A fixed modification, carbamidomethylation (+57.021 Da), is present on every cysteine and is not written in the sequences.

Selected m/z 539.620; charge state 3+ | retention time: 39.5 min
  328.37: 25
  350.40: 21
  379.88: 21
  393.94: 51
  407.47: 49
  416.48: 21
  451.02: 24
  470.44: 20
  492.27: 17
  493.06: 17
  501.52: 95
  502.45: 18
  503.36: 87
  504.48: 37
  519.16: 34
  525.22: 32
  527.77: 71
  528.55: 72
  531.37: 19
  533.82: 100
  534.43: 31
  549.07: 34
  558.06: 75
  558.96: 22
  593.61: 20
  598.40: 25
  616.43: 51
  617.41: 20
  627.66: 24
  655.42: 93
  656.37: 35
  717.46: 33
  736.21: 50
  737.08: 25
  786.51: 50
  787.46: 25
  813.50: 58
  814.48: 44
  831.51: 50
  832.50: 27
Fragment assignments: y5 (503.36) | y6 (616.43) | y7 (717.46) | y8 (831.51) | y8++ (416.48) | b4 (470.44) | b5 (598.40) | b6 (655.42) | b6++ (328.37) | b7 (786.51) | b7++ (393.94) | b8++ (451.02) | b9++ (501.52) | b10++ (558.06) | b11++ (593.61) | b14++ (736.21) | y7-H2O++ (350.40) | b9-H2O++ (492.27) | precursor-H2O+++ (533.82) | y5 M+1 (504.48) | y6 M+1 (617.41) | b6 M+1 (656.37) | b7 M+1 (787.46) | y8 M+1 (832.50)
Best hit: RALEQGMNTLADAVK
Assignment confidence: 0.99
Molecular formula: C67H117N21O23S | Calculated mass: 1615.8352 Da | Share of listed intensity explained: 65% | Bond coverage: 9 of 14 | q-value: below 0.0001 | Species: Cutibacterium granulosum | Residues whose order the peaks leave open: R1-E4, D12-V14

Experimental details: organism=Cutibacterium granulosum DSM 20700. Digestion: trypsin. Acquisition details: instrument Orbitrap Fusion Lumos, fragmentation CID. Fragment m/z values are accurate only to about 0.5.